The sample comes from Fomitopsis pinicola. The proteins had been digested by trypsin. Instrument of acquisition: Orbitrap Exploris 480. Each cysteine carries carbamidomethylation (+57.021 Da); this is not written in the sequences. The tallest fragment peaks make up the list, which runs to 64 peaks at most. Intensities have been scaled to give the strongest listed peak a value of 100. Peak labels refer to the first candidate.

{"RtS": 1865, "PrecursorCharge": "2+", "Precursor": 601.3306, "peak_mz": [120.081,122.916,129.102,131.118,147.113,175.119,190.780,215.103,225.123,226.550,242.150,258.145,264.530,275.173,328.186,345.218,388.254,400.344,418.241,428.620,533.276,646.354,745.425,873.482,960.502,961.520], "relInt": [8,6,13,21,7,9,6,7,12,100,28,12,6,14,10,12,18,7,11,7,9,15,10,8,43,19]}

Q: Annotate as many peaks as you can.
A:
  175.12 y1 +R
  418.24 y4 +ATA
  533.28 y5 +D
  646.35 y6 +L
  745.43 y7 +V
  873.48 y8 +Q
  960.50 y9 +S
  242.15 b2 +LQ
  225.12 b2-NH3
  328.19 int. VLD

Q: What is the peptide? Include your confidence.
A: LQSQVLDATAR - 99%

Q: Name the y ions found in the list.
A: y1, y4, y5, y6, y7, y8 and y9.

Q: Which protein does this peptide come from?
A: Mitochondrial carrier (DAEQUDRAFT_670468, A0A165Q1A6, Daedalea quercina), residues 33 to 43 (shared; other genes: 1).

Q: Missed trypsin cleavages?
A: No.

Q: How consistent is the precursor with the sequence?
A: That is an error of +0.3 ppm, since the calculated m/z is 601.3304.